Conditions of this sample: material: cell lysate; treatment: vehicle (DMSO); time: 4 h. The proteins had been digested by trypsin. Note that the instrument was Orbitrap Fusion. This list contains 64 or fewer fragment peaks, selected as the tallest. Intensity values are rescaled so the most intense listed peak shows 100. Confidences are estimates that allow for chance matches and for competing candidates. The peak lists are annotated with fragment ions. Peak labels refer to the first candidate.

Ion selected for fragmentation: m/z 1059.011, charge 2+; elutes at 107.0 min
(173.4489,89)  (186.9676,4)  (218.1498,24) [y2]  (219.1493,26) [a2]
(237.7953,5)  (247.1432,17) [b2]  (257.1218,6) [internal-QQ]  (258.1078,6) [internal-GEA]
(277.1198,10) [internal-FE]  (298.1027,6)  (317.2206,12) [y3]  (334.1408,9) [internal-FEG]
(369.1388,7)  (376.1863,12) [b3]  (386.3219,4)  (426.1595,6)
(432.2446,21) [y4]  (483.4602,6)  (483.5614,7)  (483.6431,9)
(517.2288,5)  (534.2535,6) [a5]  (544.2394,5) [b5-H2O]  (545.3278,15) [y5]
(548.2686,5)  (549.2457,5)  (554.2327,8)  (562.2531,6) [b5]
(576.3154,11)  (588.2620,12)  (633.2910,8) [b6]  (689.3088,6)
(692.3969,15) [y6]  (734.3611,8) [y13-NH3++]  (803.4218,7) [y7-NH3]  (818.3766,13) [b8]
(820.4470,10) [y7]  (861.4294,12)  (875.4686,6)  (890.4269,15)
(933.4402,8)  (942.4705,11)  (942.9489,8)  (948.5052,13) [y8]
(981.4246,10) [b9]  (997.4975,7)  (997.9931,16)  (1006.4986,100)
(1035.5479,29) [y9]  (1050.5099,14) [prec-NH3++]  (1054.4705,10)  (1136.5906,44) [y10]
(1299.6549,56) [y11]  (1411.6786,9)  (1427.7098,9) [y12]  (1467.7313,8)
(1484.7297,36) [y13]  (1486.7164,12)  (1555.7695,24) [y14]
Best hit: VFEGEAGQYTSQQFLDVAK
P(correct): 99%
Calculated mass: 2116.0113 Da | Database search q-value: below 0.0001 | From protein: TRAP transporter solute receptor, DctP family (CLOSTASPAR_00037, C0CSU3) | Taxon: [Clostridium] asparagiforme | Measured neutral mass: 2116.007 Da